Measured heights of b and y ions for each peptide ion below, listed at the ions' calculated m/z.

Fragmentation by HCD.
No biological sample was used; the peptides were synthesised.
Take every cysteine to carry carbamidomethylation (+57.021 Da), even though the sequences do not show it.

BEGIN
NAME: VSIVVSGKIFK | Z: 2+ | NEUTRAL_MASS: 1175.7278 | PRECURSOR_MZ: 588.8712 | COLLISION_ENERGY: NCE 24
147.11 / 25 (y(1))
187.11 / 16 (b(2))
294.18 / 8 (y(2))
300.19 / 31 (b(3))
389.74 / 2 (y(7)++)
399.26 / 38 (b(4))
407.27 / 4 (y(3))
439.28 / 15 (y(8)++)
495.82 / 58 (y(9)++)
498.33 / 10 (b(5))
539.34 / 49 (y(10)++)
585.36 / 2 (b(6))
592.38 / 25 (y(5))
679.41 / 61 (y(6))
770.48 / 3 (b(8))
778.48 / 100 (y(7))
877.55 / 73 (y(8))
883.56 / 10 (b(9))
990.63 / 17 (y(9))
1077.67 / 9 (y(10))
END

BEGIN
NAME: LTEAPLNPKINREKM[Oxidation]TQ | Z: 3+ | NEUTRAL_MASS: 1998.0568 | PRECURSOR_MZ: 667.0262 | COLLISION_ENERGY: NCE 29
147.08 / 3 (y(1))
215.14 / 26 (b(2))
248.12 / 2 (y(2))
344.18 / 9 (b(3))
395.16 / 2 (y(3))
415.22 / 5 (b(4))
630.84 / 13 (y(10)++)
687.86 / 12 (y(11)++)
744.40 / 6 (y(12)++)
792.93 / 100 (y(13)++)
828.45 / 47 (y(14)++)
892.97 / 55 (y(15)++)
922.44 / 3 (y(7))
943.49 / 27 (y(16)++)
1035.53 / 4 (y(8))
1260.67 / 12 (y(10))
1374.72 / 2 (y(11))
END

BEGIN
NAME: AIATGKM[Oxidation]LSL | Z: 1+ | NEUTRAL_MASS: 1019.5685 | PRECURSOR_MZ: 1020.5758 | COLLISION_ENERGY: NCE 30
185.13 / 25 (b(2))
256.17 / 27 (b(3))
357.21 / 63 (b(4))
414.23 / 45 (b(5))
542.33 / 97 (b(6))
607.35 / 81 (y(5))
664.37 / 47 (y(6))
689.37 / 100 (b(7))
765.42 / 76 (y(7))
802.45 / 96 (b(8))
836.45 / 54 (y(8))
889.48 / 45 (b(9))
END